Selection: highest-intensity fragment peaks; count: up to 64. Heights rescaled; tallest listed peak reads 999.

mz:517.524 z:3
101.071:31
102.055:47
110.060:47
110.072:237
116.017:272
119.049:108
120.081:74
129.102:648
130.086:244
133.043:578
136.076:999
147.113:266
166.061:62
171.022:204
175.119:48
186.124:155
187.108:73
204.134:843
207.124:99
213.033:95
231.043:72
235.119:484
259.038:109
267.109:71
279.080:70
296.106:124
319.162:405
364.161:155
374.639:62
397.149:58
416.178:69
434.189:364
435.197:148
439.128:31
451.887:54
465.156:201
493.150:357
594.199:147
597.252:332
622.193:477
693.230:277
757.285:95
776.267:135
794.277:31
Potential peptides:
- C[+39.9949]DPHEATC[+57.0215]YDDGK, probability 75%
Observed mass: 1549.550 Da
Peak assignments: [(147.113, "y1"), (204.134, "y2"), (319.162, "y3"), (434.189, "y4"), (597.252, "y5"), (757.285, "y6"), (259.038, "b2"), (493.150, "b4"), (622.193, "b5"), (693.230, "b6"), (794.277, "b7"), (129.102, "y1-18"), (130.086, "y1-17"), (186.124, "y2-18"), (187.108, "y2-17"), (416.178, "y4-18"), (776.267, "b7-18"), (116.017, "a1"), (231.043, "a2"), (465.156, "a4"), (594.199, "a5"), (207.124, "int. PH-28"), (235.119, "int. PH"), (267.109, "int. HE"), (364.161, "int. PHE"), (435.197, "int. PHEA"), (439.128, "int. C[+57.0215]YD"), (102.055, "Imm-E"), (110.072, "Imm-H"), (133.043, "Imm-C(cam)"), (136.076, "Imm-Y")]

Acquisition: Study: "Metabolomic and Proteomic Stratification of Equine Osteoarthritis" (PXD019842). Sampled organism(s): Equus caballus. Recorded for this sample: material: synovial fluid; extract: ProteoMiner depleted. Peptides were produced with trypsin as the protease. Measured on Q Exactive.